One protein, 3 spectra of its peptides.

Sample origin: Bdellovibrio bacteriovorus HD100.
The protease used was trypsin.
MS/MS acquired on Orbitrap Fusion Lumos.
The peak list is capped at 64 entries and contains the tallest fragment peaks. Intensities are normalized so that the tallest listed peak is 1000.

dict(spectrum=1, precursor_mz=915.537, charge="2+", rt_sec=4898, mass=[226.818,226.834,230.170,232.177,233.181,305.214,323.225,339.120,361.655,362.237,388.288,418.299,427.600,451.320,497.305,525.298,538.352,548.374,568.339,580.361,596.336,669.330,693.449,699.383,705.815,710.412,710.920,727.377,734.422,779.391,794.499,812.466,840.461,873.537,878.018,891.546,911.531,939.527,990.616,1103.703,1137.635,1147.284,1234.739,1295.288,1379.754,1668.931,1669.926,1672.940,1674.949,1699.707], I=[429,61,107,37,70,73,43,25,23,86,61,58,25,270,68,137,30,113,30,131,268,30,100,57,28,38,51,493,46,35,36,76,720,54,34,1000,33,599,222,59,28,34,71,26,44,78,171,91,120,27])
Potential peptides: {"[TMTpro]-GYAMIVPTLEK[TMTpro]": 0.99}
Identified fragments:
451.320  y1
580.361  y2
693.449  y3
794.499  y4
891.546  y5
990.616  y6
1103.703  y7
1234.739  y8
362.237  b1
525.298  b2
596.336  b3
727.377  b4
840.461  b5
939.527  b6
1137.635  b8
1379.754  b10
873.537  y5-H2O
497.305  a2
568.339  a3
699.383  a4
812.466  a5
911.531  a6
305.214  intact tag

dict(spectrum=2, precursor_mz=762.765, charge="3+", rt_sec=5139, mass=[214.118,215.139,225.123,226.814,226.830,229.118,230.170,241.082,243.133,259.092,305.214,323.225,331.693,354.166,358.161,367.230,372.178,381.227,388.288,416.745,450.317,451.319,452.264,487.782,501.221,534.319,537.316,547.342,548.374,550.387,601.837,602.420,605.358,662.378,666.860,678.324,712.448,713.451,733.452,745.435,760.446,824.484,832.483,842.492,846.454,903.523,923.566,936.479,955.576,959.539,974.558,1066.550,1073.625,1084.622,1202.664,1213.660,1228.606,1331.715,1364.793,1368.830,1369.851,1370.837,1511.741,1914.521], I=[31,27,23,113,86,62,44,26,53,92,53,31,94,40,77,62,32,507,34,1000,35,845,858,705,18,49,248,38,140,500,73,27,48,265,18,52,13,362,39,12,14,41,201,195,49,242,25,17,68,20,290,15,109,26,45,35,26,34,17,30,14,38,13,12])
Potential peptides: {"[TMTpro]-TQAGVAAAVEELEYVK[TMTpro]": 0.99}
Identified fragments:
451.319  y1
550.387  y2
713.451  y3
842.492  y4
955.576  y5
1084.622  y6
1213.660  y7
534.319  b2
605.358  b3
662.378  b4
832.483  b6
903.523  b7
974.558  b8
1073.625  b9
1202.664  b10
1331.715  b11
824.484  y4-H2O
214.118  internal AAA
354.166  internal EEL-H2O
358.161  internal VEE
372.178  internal EEL
501.221  internal EELE
305.214  intact tag

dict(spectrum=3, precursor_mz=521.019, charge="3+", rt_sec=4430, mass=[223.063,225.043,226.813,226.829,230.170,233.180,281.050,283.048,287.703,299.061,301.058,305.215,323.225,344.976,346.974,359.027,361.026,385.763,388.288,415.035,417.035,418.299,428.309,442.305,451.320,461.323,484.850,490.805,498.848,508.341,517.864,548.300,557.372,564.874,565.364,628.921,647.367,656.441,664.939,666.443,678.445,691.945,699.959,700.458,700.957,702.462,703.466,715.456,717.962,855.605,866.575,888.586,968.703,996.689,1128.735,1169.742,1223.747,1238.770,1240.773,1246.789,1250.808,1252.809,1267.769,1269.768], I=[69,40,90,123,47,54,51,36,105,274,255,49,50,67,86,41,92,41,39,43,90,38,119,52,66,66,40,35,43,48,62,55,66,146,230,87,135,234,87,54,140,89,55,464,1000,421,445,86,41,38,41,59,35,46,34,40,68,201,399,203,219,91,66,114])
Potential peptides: {"[TMTpro]-LRVPILGGK[TMTpro]": 0.99}
Identified fragments:
451.320  y1
508.341  y2
565.364  y3
678.445  y4
888.586  y6
418.299  b1
287.703  b2 2+
385.763  b4 2+
442.305  b5 2+
996.689  b6
498.848  b6 2+
557.372  b2-NH3
656.441  b3-NH3
866.575  b5-NH3
305.215  intact tag

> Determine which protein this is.
D-amino acid dehydrogenase (dadA, Q6MQY0).

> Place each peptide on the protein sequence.
TQAGVAAAVEELEYVK (146-161), LRVPILGGK (266-274), GYAMIVPTLEK (275-285).

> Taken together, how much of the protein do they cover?
9% of the sequence (36 out of 415 residues).